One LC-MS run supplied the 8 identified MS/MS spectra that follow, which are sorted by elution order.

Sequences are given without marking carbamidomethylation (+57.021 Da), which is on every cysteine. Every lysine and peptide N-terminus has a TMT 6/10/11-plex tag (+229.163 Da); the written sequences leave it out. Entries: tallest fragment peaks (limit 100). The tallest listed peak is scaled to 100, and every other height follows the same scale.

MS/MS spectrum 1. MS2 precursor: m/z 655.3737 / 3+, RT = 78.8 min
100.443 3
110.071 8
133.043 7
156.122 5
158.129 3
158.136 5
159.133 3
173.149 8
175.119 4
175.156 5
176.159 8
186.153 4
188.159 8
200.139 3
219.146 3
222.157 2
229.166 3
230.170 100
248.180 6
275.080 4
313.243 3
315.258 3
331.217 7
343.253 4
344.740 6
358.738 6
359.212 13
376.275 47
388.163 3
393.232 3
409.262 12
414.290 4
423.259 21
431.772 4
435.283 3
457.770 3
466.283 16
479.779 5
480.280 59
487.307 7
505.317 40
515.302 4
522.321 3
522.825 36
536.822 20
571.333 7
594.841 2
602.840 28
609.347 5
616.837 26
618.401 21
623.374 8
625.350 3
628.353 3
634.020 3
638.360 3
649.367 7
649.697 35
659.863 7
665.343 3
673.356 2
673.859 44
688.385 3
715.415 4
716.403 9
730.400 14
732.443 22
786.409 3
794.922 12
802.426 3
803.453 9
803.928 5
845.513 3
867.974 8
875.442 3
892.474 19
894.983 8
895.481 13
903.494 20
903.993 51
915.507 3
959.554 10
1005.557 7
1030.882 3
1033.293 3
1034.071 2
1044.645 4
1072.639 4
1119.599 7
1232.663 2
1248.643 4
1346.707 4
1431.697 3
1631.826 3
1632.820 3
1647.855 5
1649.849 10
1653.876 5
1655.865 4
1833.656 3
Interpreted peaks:
m/z 376.275: y1 +K
m/z 505.317: y2 +E
m/z 618.401: y3 +L
m/z 732.443: y4 +N
m/z 892.474: y5 +C
m/z 1005.557: y6 +L
m/z 1119.599: y7 +N
m/z 1248.643: y8 +E
m/z 803.453: y9++ +K
m/z 359.212: b1 +E
m/z 358.738: b2++ +K
m/z 845.513: b3 +E
m/z 423.259: b3++
m/z 959.554: b4 +N
m/z 480.280: b4++
m/z 1072.639: b5 +L
m/z 536.822: b5++
m/z 1232.663: b6 +C
m/z 616.837: b6++
m/z 1346.707: b7 +N
m/z 673.859: b7++
m/z 730.400: b8++ +L
m/z 794.922: b9++ +E
m/z 487.307: y2-H2O
m/z 715.415: y4-NH3
m/z 875.442: y5-NH3
m/z 665.343: b7-NH3++
m/z 786.409: b9-NH3++
m/z 331.217: a1
m/z 1044.645: a5
m/z 649.367: p-H2O+++
m/z 649.697: p-NH3+++
m/z 275.080: internal CN
m/z 388.163: internal NLC
m/z 133.043: imm C(cam)
m/z 230.170: tag ion
First choice: EKENLCNLEK
How sure: 0.99
Share of listed intensity explained: 58%
Bond coverage: 9 of 9
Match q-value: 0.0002
Neutral mass: 1963.099 Da

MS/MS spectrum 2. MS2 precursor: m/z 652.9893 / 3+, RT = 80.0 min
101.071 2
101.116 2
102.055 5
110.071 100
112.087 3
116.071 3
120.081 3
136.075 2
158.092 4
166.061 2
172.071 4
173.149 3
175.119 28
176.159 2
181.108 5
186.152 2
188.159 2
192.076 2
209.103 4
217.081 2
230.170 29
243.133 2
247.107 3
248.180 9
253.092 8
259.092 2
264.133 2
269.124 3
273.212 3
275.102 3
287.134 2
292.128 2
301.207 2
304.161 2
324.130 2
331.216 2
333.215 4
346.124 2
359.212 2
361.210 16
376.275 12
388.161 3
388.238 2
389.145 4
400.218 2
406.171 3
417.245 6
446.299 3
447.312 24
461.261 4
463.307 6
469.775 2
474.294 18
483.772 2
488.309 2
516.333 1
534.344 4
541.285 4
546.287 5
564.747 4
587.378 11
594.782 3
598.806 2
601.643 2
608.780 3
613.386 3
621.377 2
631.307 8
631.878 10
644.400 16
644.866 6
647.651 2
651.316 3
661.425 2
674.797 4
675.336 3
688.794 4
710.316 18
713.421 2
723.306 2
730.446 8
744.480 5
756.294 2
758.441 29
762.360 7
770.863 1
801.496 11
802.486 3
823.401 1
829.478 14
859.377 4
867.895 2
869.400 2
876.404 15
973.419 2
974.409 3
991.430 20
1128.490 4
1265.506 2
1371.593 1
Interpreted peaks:
m/z 175.119: y1 +R
m/z 304.161: y2 +E
m/z 417.245: y3 +L
m/z 546.287: y4 +E
m/z 762.360: y6 +SE
m/z 876.404: y7 +N
m/z 991.430: y8 +D
m/z 1128.490: y9 +H
m/z 564.747: y9++
m/z 361.210: b1 +M
m/z 474.294: b2 +I
m/z 587.378: b3 +L
m/z 644.400: b4 +G
m/z 758.441: b5 +N
m/z 829.478: b6 +A
m/z 483.772: b7++ +H
m/z 541.285: b8++ +D
m/z 770.863: b12++
m/z 158.092: y1-NH3
m/z 287.134: y2-NH3
m/z 400.218: y3-NH3
m/z 859.377: y7-NH3
m/z 973.419: y8-H2O
m/z 974.409: y8-NH3
m/z 333.215: a1
m/z 446.299: a2
m/z 730.446: a5
m/z 172.071: internal GN
m/z 181.108: internal AH-CO
m/z 209.103: internal AH
m/z 217.081: internal SE
m/z 243.133: internal EL
m/z 253.092: internal HD
m/z 259.092: internal EE
m/z 324.130: internal AHD
m/z 346.124: internal SEE
m/z 102.055: imm E
m/z 110.071: imm H
m/z 112.087: imm R-NH3
m/z 230.170: tag ion
First choice: MILGNAHDNSEELER
How sure: 0.99
Share of listed intensity explained: 64%
Bond coverage: 13 of 14
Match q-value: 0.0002
Neutral mass: 1955.946 Da

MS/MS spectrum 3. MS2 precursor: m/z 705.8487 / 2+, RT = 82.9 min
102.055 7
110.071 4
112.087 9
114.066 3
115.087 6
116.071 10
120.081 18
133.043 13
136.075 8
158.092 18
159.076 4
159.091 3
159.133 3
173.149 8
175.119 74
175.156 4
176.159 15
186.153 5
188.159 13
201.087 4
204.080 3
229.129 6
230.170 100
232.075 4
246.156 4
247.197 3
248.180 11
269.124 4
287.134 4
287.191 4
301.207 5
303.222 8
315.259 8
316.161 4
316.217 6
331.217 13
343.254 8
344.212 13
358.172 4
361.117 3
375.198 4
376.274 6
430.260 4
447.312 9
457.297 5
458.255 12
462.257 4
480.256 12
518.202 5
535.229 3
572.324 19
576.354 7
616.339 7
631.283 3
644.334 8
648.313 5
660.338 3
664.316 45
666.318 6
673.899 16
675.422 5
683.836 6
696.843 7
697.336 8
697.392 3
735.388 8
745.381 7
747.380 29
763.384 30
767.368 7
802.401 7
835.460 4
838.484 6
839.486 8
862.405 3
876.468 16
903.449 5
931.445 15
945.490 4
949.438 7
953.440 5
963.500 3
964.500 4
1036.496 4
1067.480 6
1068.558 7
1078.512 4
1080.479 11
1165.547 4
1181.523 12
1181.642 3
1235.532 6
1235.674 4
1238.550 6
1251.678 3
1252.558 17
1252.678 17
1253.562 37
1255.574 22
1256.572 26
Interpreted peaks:
m/z 175.119: y1 +R
m/z 375.198: y3 +AE
m/z 535.229: y4 +C
m/z 648.313: y5 +L
m/z 747.380: y6 +V
m/z 862.405: y7 +D
m/z 949.438: y8 +S
m/z 1080.479: y9 +M
m/z 331.217: b1 +T
m/z 462.257: b2 +M
m/z 664.316: b4 +SD
m/z 763.384: b5 +V
m/z 876.468: b6 +L
m/z 1036.496: b7 +C
m/z 158.092: y1-NH3
m/z 287.134: y2-NH3
m/z 358.172: y3-NH3
m/z 518.202: y4-NH3
m/z 631.283: y5-NH3
m/z 303.222: a1
m/z 735.388: a5
m/z 696.843: p-H2O++
m/z 697.336: p-NH3++
m/z 361.117: internal CAE
m/z 102.055: imm E
m/z 112.087: imm R-NH3
m/z 133.043: imm C(cam)
m/z 230.170: tag ion
First choice: TMSDVLCAER
How sure: 0.99
Share of listed intensity explained: 44%
Bond coverage: 8 of 9
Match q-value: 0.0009
Neutral mass: 1409.683 Da

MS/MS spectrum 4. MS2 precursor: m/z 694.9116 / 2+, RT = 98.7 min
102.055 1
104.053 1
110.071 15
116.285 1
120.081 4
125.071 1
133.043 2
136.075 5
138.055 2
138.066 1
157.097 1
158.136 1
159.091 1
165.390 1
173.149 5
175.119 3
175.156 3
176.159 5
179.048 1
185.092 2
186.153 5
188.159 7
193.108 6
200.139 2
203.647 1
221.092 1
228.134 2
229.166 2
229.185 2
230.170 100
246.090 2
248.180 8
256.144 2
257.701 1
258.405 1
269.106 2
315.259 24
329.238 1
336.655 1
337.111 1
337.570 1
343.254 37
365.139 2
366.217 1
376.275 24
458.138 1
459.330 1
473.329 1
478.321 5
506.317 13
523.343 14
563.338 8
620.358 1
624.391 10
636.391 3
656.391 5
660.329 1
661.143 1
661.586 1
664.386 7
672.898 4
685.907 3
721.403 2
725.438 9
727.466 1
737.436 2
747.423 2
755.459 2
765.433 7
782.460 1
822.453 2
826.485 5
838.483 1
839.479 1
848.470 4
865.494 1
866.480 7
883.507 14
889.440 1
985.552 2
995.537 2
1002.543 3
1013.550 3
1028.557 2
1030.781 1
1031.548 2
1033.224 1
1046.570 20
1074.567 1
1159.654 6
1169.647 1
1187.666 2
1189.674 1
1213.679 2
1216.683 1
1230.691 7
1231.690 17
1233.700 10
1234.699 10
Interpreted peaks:
m/z 376.275: y1 +K
m/z 523.343: y2 +F
m/z 624.391: y3 +T
m/z 725.438: y4 +T
m/z 826.485: y5 +T
m/z 883.507: y6 +G
m/z 1046.570: y7 +Y
m/z 343.254: b1 +L
m/z 506.317: b2 +Y
m/z 563.338: b3 +G
m/z 664.386: b4 +T
m/z 765.433: b5 +T
m/z 866.480: b6 +T
m/z 1013.550: b7 +F
m/z 865.494: y6-H2O
m/z 1028.557: y7-H2O
m/z 747.423: b5-H2O
m/z 848.470: b6-H2O
m/z 995.537: b7-H2O
m/z 315.259: a1
m/z 478.321: a2
m/z 636.391: a4
m/z 737.436: a5
m/z 838.483: a6
m/z 985.552: a7
m/z 685.907: p-H2O++
m/z 221.092: internal YG
m/z 120.081: imm F
m/z 136.075: imm Y
m/z 230.170: tag ion
First choice: LYGTTTFK
How sure: 0.99
Share of listed intensity explained: 64%
Bond coverage: 7 of 7
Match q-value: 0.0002
Neutral mass: 1387.809 Da

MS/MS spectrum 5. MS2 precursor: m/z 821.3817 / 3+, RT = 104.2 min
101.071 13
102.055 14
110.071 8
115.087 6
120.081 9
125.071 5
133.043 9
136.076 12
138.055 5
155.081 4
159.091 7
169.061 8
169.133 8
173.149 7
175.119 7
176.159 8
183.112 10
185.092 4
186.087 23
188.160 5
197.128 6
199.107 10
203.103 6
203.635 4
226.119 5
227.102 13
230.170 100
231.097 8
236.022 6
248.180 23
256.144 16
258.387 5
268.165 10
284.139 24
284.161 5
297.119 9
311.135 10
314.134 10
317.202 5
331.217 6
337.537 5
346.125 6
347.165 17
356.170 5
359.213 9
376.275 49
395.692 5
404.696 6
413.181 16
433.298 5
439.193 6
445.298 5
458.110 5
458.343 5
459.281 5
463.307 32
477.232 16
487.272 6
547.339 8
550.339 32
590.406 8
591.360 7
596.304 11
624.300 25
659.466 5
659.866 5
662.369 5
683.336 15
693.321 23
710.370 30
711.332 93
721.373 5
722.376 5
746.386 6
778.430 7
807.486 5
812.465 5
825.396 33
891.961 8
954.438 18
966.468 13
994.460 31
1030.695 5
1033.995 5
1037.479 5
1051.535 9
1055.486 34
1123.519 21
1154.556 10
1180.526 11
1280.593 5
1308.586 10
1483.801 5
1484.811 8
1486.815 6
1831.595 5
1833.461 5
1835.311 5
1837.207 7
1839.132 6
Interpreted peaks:
m/z 376.275: y1 +K
m/z 463.307: y2 +S
m/z 550.339: y3 +S
m/z 710.370: y4 +C
m/z 825.396: y5 +D
m/z 954.438: y6 +E
m/z 1055.486: y7 +T
m/z 1154.556: y8 +V
m/z 317.202: b1 +S
m/z 477.232: b2 +C
m/z 624.300: b3 +F
m/z 711.332: b4 +S
m/z 994.460: b6 +PW
m/z 1180.526: b8 +EG
m/z 1308.586: b9 +Q
m/z 445.298: y2-H2O
m/z 1037.479: y7-H2O
m/z 693.321: b4-H2O
m/z 596.304: a3
m/z 683.336: a4
m/z 966.468: a6
m/z 1280.593: a9
m/z 185.092: internal SP
m/z 186.087: internal GQ
m/z 203.103: internal TE-CO
m/z 231.097: internal TE
m/z 256.144: internal PW-CO
m/z 284.139: internal PW
m/z 346.125: internal TED
m/z 413.181: internal PWE
m/z 101.071: imm Q
m/z 102.055: imm E
m/z 120.081: imm F
m/z 133.043: imm C(cam)
m/z 159.091: imm W
m/z 230.170: tag ion
First choice: SCFSPWEGQVTEDCSSK
How sure: 0.99
Share of listed intensity explained: 62%
Bond coverage: 14 of 16
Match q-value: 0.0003
Neutral mass: 2461.123 Da

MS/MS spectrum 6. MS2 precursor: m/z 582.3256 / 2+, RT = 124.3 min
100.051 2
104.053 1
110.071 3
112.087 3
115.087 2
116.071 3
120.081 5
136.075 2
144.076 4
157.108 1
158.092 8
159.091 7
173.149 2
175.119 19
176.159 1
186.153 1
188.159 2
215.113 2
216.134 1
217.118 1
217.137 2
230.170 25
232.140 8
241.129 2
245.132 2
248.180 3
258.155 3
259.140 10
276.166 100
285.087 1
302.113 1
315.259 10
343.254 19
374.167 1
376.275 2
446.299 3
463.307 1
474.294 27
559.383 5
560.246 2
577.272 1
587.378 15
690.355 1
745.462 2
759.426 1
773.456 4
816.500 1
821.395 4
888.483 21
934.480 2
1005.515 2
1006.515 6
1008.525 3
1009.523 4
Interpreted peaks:
m/z 175.119: y1 +R
m/z 276.166: y2 +T
m/z 577.272: y4 +WD
m/z 690.355: y5 +I
m/z 821.395: y6 +M
m/z 343.254: b1 +L
m/z 474.294: b2 +M
m/z 587.378: b3 +I
m/z 773.456: b4 +W
m/z 888.483: b5 +D
m/z 157.108: y1-H2O
m/z 158.092: y1-NH3
m/z 258.155: y2-H2O
m/z 259.140: y2-NH3
m/z 374.167: y3-NH3
m/z 560.246: y4-NH3
m/z 315.259: a1
m/z 446.299: a2
m/z 559.383: a3
m/z 745.462: a4
m/z 217.137: internal MI-CO
m/z 245.132: internal MI
m/z 302.113: internal WD
m/z 104.053: imm M
m/z 112.087: imm R-NH3
m/z 159.091: imm W
m/z 230.170: tag ion
First choice: LMIWDTR
How sure: 0.85
Other possibilities: IMIWDTR (confidence 0.10)
Share of listed intensity explained: 81%
Bond coverage: 6 of 6
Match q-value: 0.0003
Neutral mass: 1162.637 Da

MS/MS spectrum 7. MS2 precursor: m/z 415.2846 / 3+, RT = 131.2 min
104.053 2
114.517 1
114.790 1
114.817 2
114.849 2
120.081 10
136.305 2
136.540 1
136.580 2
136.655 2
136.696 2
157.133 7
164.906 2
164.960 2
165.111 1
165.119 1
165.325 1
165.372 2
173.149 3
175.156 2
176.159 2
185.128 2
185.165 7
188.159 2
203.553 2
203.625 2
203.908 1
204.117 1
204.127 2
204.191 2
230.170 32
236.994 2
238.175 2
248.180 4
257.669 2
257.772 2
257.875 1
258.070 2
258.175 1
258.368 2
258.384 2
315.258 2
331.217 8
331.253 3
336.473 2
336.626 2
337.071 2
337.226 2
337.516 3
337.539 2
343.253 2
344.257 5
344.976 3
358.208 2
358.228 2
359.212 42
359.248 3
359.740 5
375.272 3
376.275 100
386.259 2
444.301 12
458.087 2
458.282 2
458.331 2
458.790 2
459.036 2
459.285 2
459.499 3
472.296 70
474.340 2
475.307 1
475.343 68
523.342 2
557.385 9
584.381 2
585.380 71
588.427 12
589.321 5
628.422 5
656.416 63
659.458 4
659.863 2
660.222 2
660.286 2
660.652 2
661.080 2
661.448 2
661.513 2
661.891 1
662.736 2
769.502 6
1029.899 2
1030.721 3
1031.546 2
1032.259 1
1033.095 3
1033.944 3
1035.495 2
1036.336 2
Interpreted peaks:
m/z 376.275: y1 +K
m/z 475.343: y2 +V
m/z 238.175: y2++
m/z 588.427: y3 +L
m/z 659.458: y4 +A
m/z 359.212: b1 +E
m/z 472.296: b2 +L
m/z 585.380: b3 +L
m/z 656.416: b4 +A
m/z 769.502: b5 +L
m/z 359.248: y1-NH3
m/z 331.217: a1
m/z 444.301: a2
m/z 557.385: a3
m/z 628.422: a4
m/z 157.133: internal LA-CO
m/z 185.128: internal LA
m/z 230.170: tag ion
First choice: ELLALVK
How sure: 0.98
Share of listed intensity explained: 74%
Bond coverage: 6 of 6
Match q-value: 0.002
Neutral mass: 1242.832 Da

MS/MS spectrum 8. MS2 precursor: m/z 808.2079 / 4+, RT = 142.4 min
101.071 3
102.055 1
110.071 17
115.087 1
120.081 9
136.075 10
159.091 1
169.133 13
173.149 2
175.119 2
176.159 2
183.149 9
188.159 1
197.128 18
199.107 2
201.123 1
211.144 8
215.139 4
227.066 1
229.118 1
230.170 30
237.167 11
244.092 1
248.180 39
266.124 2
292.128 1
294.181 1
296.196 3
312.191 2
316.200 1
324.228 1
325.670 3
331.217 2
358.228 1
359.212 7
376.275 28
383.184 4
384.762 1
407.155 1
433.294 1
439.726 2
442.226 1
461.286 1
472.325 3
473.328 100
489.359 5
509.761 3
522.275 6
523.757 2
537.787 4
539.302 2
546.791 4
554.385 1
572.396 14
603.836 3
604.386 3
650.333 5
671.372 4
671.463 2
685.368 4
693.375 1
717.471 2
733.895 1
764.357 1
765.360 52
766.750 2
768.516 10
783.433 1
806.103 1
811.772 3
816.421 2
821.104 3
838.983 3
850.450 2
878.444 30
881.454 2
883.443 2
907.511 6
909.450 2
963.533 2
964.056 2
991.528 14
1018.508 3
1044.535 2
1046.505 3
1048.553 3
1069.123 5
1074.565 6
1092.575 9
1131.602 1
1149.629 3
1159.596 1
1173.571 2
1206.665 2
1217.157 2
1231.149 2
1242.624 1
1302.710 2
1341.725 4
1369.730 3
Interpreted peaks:
m/z 376.275: y1 +K
m/z 359.212: b1 +E
m/z 522.275: b2 +Y
m/z 650.333: b3 +Q
m/z 765.360: b4 +D
m/z 878.444: b5 +L
m/z 991.528: b6 +L
m/z 331.217: a1
m/z 850.450: a5
m/z 963.533: a6
m/z 407.155: internal YQD
m/z 101.071: imm Q
m/z 102.055: imm E
m/z 136.075: imm Y
m/z 230.170: tag ion
First choice: EYQDLLNVKM[Oxidation]ALDIEIATYRK
How sure: 0.90
Share of listed intensity explained: 31%
Bond coverage: 7 of 20
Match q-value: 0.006
Neutral mass: 3228.802 Da

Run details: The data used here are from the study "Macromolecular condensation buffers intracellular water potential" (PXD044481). Source species: Mus musculus. Experimental condition: material: primary lung fibroblasts; tmt channels: control, hypoosmotic, hyperosmotic, low temperature, high temperature (duplicates) mixed in one run. The digesting enzyme was trypsin. Note that the data were acquired on Q Exactive with HCD fragmentation.